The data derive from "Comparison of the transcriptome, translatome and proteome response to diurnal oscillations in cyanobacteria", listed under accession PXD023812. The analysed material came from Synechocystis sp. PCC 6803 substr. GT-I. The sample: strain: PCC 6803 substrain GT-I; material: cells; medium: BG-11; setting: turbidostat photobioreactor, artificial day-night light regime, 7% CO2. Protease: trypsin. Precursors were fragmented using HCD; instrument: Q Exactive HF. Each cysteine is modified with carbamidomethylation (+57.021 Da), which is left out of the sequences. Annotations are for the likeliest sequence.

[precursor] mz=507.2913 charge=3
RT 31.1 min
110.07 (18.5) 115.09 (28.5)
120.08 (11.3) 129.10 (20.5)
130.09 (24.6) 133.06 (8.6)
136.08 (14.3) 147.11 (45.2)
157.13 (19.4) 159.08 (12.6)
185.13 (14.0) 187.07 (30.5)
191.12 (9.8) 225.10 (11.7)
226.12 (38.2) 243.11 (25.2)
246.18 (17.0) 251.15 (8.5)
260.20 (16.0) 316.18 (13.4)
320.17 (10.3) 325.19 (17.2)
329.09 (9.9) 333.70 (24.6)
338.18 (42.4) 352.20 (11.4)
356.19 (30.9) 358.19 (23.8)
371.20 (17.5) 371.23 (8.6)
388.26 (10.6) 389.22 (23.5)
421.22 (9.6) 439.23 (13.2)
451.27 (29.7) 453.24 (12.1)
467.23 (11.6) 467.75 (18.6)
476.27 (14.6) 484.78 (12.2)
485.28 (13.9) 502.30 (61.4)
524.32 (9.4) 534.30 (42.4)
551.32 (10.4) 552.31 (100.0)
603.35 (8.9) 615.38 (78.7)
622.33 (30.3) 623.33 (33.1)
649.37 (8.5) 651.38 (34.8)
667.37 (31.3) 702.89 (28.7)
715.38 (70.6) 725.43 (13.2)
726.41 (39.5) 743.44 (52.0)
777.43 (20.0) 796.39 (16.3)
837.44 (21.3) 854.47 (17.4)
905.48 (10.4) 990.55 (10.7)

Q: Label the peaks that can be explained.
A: {"Imm-H": 110.07, "y1-H2O": 129.10, "y1-NH3": 130.09, "y1": 147.11, "internal SH": 225.10, "internal PQ": 226.12, "internal NQ": 243.11, "internal HL": 251.15, "y2": 260.20, "b6-H2O^2": 316.18, "b3-H2O": 320.17, "b6^2": 325.19, "b3": 338.18, "internal HLT": 352.20, "internal QLN": 356.19, "y3-NH3": 371.23, "y3": 388.26, "b7^2": 389.22, "internal SHLT": 439.23, "b4": 451.27, "b8^2": 453.24, "y8-NH3^2": 476.27, "y8^2": 484.78, "y4-NH3": 485.28, "y4": 502.30, "a5": 524.32, "b5-H2O": 534.30, "b5": 552.31, "y5": 615.38, "b11-NH3^2": 622.33, "b6": 649.37, "y6-NH3": 726.41, "y6": 743.44, "b7": 777.43, "y7-NH3": 854.47, "b8": 905.48}

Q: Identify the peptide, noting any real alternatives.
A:
1. LSHLTPQQLNQLK [confident]

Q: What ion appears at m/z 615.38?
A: The identity of the m/z 615.38 peak is y5: the last 5 residues (LNQLK), charge 1+.

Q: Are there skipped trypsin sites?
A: Zero.